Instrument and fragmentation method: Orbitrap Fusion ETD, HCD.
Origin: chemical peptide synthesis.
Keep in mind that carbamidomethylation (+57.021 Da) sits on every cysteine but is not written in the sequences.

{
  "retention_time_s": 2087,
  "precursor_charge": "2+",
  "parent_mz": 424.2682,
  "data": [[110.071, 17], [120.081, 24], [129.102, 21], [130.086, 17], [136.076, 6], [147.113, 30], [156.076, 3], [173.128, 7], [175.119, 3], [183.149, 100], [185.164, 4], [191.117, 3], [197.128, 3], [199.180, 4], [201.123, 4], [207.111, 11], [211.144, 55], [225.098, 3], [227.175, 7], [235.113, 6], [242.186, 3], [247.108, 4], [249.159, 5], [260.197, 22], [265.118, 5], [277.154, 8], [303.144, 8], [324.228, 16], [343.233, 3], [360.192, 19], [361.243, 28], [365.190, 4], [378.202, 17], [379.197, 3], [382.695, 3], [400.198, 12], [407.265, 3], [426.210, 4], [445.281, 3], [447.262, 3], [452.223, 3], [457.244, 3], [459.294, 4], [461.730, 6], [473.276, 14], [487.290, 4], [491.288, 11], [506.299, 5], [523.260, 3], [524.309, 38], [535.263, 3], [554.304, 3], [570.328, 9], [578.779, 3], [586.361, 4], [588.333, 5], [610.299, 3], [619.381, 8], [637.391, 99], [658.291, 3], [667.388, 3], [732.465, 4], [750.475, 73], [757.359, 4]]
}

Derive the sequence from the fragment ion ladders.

For precursor m/z 424.2682 and charge 2+: neutral mass 846.522 Da.

y ions: C-terminus first, starting mass water plus a proton (19.018):
y1 147.113: +128.095 = K
y2 260.197: +113.084 = L/I
y3 361.243: +101.046 = T
y4 524.309: +163.066 = Y
y5 637.391: +113.082 = L/I
y6 750.475: +113.084 = L/I
Step from the last y ion to MH+: 97.05 = P

b series from the N-terminal end, starting value H+ (1.007):
b2 211.144: +210.137 = a gap (could be L/I + P, in either order)
b3 324.228: +113.084 = L/I
b4 487.290: +163.062 = Y
b5 588.333: +101.043 = T
Taking water and the last b ion from MH+ leaves 241.19 = a gap (could be K + L/I, in either order)

So the match is PLIYTLK, and its mass works out to 846.521 Da. The masses do not tell L from I, so that choice is not read from the ladders.

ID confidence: 99%
Marked peaks:
- 129.102: y1-H2O
- 130.086: y1-NH3
- 136.076: immonium Y
- 147.113: y1
- 183.149: a2
- 199.180: int LI-CO
- 211.144: b2
- 227.175: int LI
- 242.186: y2-H2O
- 247.108: int YT-H2O
- 249.159: int IY-CO
- 260.197: y2
- 265.118: int YT
- 277.154: int IY
- 324.228: b3
- 343.233: y3-H2O
- 360.192: int IYT-H2O
- 361.243: y3
- 378.202: int IYT
- 459.294: a4
- 487.290: b4
- 491.288: int LIYT
- 506.299: y4-H2O
- 524.309: y4
- 570.328: b5-H2O
- 588.333: b5
- 619.381: y5-H2O
- 637.391: y5
- 732.465: y6-H2O
- 750.475: y6